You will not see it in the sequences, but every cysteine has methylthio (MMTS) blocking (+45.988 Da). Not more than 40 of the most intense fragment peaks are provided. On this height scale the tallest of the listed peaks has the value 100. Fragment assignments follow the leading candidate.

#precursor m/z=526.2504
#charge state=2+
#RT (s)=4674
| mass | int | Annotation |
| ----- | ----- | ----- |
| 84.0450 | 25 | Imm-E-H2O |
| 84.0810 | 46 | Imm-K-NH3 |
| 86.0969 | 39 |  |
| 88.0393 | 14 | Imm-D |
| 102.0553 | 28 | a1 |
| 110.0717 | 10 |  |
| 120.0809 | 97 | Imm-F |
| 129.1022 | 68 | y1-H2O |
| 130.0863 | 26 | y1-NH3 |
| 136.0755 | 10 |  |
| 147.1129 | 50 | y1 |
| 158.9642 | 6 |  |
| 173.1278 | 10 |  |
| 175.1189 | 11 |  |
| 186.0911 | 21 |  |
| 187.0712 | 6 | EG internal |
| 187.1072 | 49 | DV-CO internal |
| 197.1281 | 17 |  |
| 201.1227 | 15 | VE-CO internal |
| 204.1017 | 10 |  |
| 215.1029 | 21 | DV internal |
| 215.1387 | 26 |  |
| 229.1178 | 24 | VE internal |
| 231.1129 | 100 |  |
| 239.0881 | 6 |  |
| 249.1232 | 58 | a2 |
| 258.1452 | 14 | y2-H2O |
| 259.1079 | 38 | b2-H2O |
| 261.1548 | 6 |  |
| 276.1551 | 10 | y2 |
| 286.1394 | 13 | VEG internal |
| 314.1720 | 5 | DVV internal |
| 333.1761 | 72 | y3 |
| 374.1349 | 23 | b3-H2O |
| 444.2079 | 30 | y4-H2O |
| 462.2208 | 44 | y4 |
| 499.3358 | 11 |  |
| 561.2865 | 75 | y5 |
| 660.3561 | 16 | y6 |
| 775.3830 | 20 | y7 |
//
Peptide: EFDVVEGEK
Certainty: confident, 99%
Other candidates: none found
Monoisotopic mass: 1050.4870 Da; Precursor error: -0.7 ppm; Bond coverage: 7 of 8; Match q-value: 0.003; Cleavage: one end was not made by the enzyme

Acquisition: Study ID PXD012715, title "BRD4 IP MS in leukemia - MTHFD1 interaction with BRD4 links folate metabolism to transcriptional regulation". The sample was taken from Homo sapiens. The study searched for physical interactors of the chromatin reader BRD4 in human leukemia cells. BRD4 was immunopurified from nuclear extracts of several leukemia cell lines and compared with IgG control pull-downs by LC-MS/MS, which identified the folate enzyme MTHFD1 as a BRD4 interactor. Experimental condition: material: nuclear extract of leukemia cells; treatment: anti-BRD4 pull-down; extract: BRD4 immunopurification, on-bead digest. The proteins were cleaved with trypsin. Acquisition details: instrument Q Exactive, fragmentation HCD.